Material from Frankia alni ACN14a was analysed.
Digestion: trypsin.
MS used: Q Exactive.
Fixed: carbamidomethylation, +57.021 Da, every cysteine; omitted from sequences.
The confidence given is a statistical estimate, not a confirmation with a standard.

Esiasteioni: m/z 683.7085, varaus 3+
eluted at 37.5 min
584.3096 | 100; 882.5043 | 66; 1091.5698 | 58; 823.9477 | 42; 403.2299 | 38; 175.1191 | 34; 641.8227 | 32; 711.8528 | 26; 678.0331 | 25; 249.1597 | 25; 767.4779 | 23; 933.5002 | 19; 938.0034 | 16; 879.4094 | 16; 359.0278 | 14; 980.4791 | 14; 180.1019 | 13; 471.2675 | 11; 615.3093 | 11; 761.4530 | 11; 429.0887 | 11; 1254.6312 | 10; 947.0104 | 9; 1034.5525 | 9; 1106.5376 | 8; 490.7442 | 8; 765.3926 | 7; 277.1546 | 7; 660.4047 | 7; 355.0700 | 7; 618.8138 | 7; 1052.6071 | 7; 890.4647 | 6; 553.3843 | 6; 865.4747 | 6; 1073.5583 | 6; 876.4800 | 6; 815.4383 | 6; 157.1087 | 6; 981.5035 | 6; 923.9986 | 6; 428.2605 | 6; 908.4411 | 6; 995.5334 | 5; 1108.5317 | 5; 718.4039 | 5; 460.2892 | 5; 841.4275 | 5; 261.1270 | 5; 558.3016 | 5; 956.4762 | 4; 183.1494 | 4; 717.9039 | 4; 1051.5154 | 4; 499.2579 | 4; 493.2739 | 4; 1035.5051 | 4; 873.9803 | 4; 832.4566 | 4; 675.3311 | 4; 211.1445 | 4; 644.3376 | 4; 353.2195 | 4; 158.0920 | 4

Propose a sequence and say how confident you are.
RIVAIVDDVAPREPDVER (very strong, 99%)

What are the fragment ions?
* 157.11 = y1-H2O
* 158.09 = y1-NH3
* 175.12 = y1
* 403.23 = y3
* 490.74 = y8-NH3^2
* 499.26 = y8^2
* 553.38 = b5
* 584.31 = y10^2
* 615.31 = y5
* 641.82 = y11^2
* 678.03 = precursor-NH3^3
* 717.90 = b13^2
* 718.40 = b13^2 isotope
* 767.48 = b7
* 815.44 = b15-NH3^2
* 823.95 = b15^2
* 865.47 = b8-NH3
* 882.50 = b8
* 890.46 = y16^2
* 938.00 = b17^2
* 947.01 = y17^2
* 980.48 = y8-NH3
* 1051.52 = y9-NH3
* 1052.61 = b10

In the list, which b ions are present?
b5, b7, b8, b10, b13, b15 and b17.

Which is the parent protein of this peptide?
Multifunctional fusion protein (glyQS, Q0RP65), residues 358 to 375.